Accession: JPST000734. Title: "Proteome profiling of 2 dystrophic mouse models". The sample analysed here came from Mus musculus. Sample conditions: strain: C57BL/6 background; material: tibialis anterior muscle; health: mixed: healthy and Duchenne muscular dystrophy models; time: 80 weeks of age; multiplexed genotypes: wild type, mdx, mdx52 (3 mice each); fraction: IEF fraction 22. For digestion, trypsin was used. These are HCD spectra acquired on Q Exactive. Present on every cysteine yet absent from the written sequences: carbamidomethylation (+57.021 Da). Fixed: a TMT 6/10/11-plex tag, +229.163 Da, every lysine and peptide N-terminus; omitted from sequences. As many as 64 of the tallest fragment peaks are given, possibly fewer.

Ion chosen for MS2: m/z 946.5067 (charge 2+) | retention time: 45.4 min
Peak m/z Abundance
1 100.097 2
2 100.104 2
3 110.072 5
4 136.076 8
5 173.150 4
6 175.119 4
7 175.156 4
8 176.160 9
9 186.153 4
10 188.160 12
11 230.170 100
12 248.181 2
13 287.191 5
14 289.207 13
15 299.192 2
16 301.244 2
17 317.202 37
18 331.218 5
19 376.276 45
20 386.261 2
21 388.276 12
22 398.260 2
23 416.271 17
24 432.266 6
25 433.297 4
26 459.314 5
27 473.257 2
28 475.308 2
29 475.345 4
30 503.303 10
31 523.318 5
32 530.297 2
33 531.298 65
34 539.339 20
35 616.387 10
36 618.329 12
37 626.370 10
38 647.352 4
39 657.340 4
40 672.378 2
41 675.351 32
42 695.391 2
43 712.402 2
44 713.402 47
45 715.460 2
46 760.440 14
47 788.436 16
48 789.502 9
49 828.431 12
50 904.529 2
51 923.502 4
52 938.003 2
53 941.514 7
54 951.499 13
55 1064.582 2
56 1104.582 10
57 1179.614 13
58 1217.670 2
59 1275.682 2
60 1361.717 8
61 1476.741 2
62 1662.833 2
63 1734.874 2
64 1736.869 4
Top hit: SVDSGIYLDSSYK
Estimated confidence: secure
Competing matches: none
Cleavages seen: 12 of 12; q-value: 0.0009; Protein's organism: Mus musculus; Order taken from the database: none
Peak assignments: 136.08 [imm(Y)], 230.17 [cleaved tag], 289.21 [a1], 317.20 [b1], 376.28 [y1], 388.28 [a2], 398.26 [b2-H2O], 416.27 [b2], 503.30 [a3], 531.30 [b3], 539.34 [y2], 618.33 [b4], 626.37 [y3], 647.35 [a5], 657.34 [b5-H2O], 675.35 [b5], 695.39 [y4-H2O], 713.40 [y4], 760.44 [a6], 788.44 [b6], 828.43 [y5], 923.50 [y6-H2O], 941.51 [y6], 951.50 [b7], 1064.58 [b8], 1104.58 [y7], 1179.61 [b9], 1217.67 [y8], 1361.72 [y10], 1476.74 [y11]